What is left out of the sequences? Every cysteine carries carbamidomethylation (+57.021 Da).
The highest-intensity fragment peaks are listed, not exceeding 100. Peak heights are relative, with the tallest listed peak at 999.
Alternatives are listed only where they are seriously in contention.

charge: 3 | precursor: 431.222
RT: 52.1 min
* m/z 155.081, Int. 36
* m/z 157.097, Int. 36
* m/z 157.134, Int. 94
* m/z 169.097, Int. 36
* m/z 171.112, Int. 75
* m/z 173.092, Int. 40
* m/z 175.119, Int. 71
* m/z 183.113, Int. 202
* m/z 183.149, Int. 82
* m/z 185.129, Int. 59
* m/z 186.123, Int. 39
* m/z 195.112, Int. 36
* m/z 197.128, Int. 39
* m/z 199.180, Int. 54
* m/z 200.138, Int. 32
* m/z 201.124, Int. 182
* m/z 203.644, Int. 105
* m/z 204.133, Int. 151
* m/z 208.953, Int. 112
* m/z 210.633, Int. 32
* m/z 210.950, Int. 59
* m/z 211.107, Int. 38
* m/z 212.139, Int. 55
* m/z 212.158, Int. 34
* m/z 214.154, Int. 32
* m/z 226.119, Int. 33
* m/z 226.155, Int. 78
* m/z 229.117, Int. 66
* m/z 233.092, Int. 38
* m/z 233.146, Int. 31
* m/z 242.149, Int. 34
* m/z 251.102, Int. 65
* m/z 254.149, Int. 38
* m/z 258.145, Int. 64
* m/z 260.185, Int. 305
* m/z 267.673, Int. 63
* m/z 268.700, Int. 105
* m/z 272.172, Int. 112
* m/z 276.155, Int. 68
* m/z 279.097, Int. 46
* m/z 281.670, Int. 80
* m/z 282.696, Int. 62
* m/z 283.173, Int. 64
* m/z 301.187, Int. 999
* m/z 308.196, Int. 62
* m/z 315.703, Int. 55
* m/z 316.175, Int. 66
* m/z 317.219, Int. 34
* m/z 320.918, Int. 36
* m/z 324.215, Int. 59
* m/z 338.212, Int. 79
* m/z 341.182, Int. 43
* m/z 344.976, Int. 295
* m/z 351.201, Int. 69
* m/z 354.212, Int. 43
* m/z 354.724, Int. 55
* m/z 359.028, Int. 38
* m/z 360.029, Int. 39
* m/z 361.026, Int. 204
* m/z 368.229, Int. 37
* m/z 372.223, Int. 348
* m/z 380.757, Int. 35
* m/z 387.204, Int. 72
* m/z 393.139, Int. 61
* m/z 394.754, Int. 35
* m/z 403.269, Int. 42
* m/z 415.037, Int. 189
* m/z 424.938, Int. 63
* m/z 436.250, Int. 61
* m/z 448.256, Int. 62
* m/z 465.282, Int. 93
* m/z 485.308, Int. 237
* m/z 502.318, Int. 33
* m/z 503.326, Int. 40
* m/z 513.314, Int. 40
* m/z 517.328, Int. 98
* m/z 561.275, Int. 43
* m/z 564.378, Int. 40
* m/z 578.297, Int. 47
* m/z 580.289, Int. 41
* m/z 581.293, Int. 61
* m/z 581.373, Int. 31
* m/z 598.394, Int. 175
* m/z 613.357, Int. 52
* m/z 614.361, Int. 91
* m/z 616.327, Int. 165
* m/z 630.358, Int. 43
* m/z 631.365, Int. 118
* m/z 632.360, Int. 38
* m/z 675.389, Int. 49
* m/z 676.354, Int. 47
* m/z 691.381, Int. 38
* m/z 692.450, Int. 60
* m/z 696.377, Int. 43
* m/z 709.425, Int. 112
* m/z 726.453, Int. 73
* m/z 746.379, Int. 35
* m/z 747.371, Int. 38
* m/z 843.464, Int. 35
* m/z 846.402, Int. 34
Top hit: AVYDNLPKDEK, probability 0.90
PTMs: none
Share of listed intensity explained: 5%
Source protein: mannose-1-phosphate guanylyltransferase (xanB, O66852)
Location: 265-275
Protein's organism: Aquifex aeolicus
Peaks accounted for: b(2) = 171.112, y(2)-H2O = 258.145, y(2) = 276.155, y(9)++ = 561.275, y(5) = 616.327, y(7) = 843.464
Likely also present: KKPPIQIIAPGK, 3+, precursor 430.61. Ions: y(2) = 204.133, y(3) = 301.187, y(4) = 372.223, y(5) = 485.308, y(6) = 598.394, y(7) = 726.453

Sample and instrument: Organism(s): Aquifex aeolicus. Recorded for this sample: strain: VF5; material: cells; medium: SME mineral medium with thiosulfate under H2/CO2; time: late exponential phase; extract: total protein extract (5% SDS), S-Trap digestion. Protease used: trypsin. The instrument in this experiment was Q Exactive; ions were fragmented by HCD.